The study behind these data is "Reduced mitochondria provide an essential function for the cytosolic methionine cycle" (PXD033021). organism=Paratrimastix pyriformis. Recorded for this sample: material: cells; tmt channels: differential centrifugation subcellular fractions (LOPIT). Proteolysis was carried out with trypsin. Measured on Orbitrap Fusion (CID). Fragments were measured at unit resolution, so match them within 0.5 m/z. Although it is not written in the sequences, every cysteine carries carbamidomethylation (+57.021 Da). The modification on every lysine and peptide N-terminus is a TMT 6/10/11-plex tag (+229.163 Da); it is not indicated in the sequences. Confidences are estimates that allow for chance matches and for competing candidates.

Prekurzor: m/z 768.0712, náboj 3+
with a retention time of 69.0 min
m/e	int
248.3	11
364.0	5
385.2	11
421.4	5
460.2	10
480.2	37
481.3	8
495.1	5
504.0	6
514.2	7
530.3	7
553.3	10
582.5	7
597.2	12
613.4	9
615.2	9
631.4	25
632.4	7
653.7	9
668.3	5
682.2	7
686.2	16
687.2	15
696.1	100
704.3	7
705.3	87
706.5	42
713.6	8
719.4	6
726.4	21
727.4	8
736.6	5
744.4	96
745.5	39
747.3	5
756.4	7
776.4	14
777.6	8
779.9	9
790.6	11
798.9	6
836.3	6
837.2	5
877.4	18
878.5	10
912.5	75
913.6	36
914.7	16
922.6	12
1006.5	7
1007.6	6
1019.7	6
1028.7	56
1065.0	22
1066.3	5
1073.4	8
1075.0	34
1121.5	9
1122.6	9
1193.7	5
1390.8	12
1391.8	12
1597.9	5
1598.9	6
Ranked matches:
#1 SAAATLPAPTADETAPQPAHR 0.99
Modified residues: only the fixed ones | Calculated mass: 2301.1916 Da | Precursor mass error: +0.1 ppm | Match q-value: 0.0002 | Taxon: Paratrimastix pyriformis
Interpreted peaks: 421.4 b7(2+), 480.2 y4, 481.3 y4 M+1, 504.0 y9(2+), 530.3 b4, 582.5 b11-H2O(2+), 597.2 y11(2+), 613.4 b5-H2O, 631.4 b5, 632.4 b5 M+1, 696.1 y13(2+), 704.3 b13-H2O(2+), 705.3 y6, 706.5 y6 M+1, 713.6 b13(2+), 726.4 b6-H2O, 727.4 b6-H2O M+1, 744.4 b6, 745.5 b6 M+1, 776.4 y7, 777.6 y7 M+1, 779.9 y15(2+), 790.6 b15-H2O(2+), 836.3 y16(2+), 877.4 y8, 878.5 y8 M+1, 912.5 b8, 913.6 b8 M+1, 922.6 y18(2+), 1006.5 y9, 1065.0 b20(2+), 1121.5 y10, 1390.8 y13, 1391.8 y13 M+1, 1597.9 b15